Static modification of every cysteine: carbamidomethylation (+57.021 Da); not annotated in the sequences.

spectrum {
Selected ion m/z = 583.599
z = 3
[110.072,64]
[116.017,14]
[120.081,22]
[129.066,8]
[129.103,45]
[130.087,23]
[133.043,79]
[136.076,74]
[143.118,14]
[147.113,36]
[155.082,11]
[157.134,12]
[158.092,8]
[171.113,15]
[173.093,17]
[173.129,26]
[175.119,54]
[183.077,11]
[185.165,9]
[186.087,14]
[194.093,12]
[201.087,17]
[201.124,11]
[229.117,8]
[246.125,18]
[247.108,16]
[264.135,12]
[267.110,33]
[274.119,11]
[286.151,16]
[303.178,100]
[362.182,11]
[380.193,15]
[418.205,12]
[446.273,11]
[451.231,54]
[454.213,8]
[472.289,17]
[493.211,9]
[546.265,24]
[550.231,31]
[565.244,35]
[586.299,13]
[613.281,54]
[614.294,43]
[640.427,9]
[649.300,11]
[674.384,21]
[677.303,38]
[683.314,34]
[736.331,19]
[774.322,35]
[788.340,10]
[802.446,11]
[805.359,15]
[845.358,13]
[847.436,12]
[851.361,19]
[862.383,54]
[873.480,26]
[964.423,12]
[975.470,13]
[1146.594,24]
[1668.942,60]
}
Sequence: HELAYCLGQMQDQR
Conf.: 0.99
Molecular formula: C72H113N23O24S2; Monoisotopic mass: 1747.7770 Da; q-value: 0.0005; Observed mass: 1747.775 Da; Order not fixed by the main ion series: H1-E2
Peak assignments: 110.07 H immonium | 133.04 C(cam) immonium | 136.08 Y immonium | 143.12 int LG-CO | 158.09 y1-NH3 | 171.11 int LG | 175.12 y1 | 186.09 int GQ | 267.11 b2 | 286.15 y2-NH3 | 303.18 y2 | 362.18 b3-H2O | 380.19 b3 | 418.21 y3 | 451.23 b4 | 546.27 y4 | 586.30 a5 | 614.29 b5 | 677.30 y5 | 774.32 b6 | 788.34 y6-NH3 | 805.36 y6 | 845.36 y7-NH3 | 862.38 y7 | 975.47 y8

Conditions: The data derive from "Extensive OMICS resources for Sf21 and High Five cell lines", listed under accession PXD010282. Species listed for the study: Spodoptera frugiperda and Trichoplusia ni. Sample details: strain: Sf21; material: cells; extract: tryptic peptides, high pH reversed-phase prefractionated; method: MaxQuant Andromeda peak list, HCD FTMS. Peptides were produced with trypsin as the protease. The peak lists were processed by MaxQuant, which moves fragments of known charge to their 1+ m/z.